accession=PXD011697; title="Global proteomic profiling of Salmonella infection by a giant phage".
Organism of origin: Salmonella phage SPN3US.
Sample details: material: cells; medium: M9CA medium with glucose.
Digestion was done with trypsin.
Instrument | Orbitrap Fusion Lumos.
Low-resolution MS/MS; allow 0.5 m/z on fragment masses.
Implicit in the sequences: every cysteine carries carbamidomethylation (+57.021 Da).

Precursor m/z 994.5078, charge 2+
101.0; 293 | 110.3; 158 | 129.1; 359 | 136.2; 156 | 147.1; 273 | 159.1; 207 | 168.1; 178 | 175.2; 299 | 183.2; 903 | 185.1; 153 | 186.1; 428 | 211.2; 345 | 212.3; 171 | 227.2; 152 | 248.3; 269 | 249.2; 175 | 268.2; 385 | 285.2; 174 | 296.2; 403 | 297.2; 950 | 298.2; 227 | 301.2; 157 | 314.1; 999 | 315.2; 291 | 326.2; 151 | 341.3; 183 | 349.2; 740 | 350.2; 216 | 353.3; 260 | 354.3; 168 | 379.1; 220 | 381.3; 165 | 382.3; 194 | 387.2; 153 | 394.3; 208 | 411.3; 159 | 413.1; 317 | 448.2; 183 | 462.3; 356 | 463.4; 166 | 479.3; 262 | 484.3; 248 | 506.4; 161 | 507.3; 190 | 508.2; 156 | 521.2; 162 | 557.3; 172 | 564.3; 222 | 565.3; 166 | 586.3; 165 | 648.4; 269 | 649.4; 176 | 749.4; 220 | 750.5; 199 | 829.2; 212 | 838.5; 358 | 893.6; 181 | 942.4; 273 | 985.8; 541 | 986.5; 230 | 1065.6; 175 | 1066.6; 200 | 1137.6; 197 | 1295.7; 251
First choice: QGQPIGLGTASNDTWITTK, 0.99
Modified residues: none
Mass error: -0.0 ppm
Backbone bonds with an ion: 10 of 18
Precursor neutral mass: 1987.001 Da
Peaks accounted for:
101.0: a1
129.1: y1-H2O
147.1: y1
159.1: immonium W
168.1: b2-H2O
186.1: b2
248.3: y2
296.2: b3-H2O
297.2: b3-NH3
314.1: b3
349.2: y3
350.2: y3 M+1
394.3: b4-NH3
411.3: b4
462.3: y4
506.4: b5-H2O
507.3: b5-NH3
564.3: b6-NH3
648.4: y5
749.4: y6
985.8: parent-H2O^2
1065.6: y9